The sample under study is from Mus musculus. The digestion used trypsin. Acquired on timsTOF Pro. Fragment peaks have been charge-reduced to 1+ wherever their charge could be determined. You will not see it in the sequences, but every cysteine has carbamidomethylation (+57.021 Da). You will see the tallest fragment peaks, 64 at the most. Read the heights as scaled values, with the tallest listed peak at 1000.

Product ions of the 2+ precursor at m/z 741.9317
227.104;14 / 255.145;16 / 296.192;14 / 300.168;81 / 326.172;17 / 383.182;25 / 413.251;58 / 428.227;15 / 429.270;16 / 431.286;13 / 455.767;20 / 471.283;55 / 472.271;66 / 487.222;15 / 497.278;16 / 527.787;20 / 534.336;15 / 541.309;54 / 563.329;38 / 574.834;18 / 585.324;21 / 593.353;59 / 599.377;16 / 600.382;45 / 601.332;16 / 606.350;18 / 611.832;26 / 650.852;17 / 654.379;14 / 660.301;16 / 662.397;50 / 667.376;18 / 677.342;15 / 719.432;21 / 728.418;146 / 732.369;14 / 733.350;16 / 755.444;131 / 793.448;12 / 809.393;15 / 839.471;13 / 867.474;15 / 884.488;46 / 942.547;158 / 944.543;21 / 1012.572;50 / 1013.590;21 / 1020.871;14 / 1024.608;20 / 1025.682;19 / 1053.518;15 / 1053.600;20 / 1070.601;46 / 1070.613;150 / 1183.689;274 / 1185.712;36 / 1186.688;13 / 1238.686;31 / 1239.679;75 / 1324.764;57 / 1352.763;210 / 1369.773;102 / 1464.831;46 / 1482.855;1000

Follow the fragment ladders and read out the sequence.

For precursor m/z 741.9317 and charge 2+: neutral mass 1481.849 Da.

y series, read from the C-terminus, starting from water plus a proton (19.018):
y ion 471.283: +452.265 = a stretch of undetermined residues
y ion 599.377: +128.094 = K
y ion 728.418: +129.041 = E
y ion 942.547: +214.129 = a gap that may be L/I + T (this step gives no order)
y ion 1070.613: +128.066 = Q
y ion 1183.689: +113.076 = L/I
y ion 1369.773: +186.084 = W
The last y ion falls 113.08 short of MH+, which corresponds to L/I

Starting from a proton (1.007), the b series reads from the N-terminus:
b2 300.168: +299.161 = a gap that may be L/I + W (this step gives no order)
b3 413.251: +113.083 = L/I
b4 541.309: +128.058 = Q
b ion 755.444: +214.135 = a gap that may be L/I + T (this step gives no order)
b ion 884.488: +129.044 = E
b ion 1012.572: +128.084 = K
b ion 1238.686: +226.114 = a gap that may be E + P (this step gives no order)
From the end of the b ladder to the whole peptide (MH+, less water): 226.16 = maybe L/I + L/I

So far the sequence reads LWLQ(214.135 Da)EK(226.114 Da)(226.16 Da), with masses in place of the unread parts. I and L are not distinguished.

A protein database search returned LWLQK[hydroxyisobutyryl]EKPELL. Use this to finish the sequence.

K[hydroxyisobutyryl] accounts for the 214.135 gap (calc. 214.132).
PE accounts for the 226.114 gap (calc. 226.095).
LL accounts for the 226.16 gap (calc. 226.168).
Calculated mass 1481.849 Da; observed 1481.849 Da.

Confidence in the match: 0.90
Ion assignments: int PE (227.104), b_2 (300.168), b_3 (413.251), int WLQ (428.227), y_4 (471.283), b_4 (541.309), int LQK[hydroxyisobutyryl]E (585.324), y_5 (599.377), b_10-H2O^2 (667.376), y_6 (728.418), b_5 (755.444), b_6-NH3 (867.474), b_6 (884.488), y_7 (942.547), b_7 (1012.572), y_8-NH3 (1053.600), y_8 (1070.613), y_9 (1183.689), b_9 (1238.686), y_10-NH3 (1352.763), y_10 (1369.773), prec (1482.855)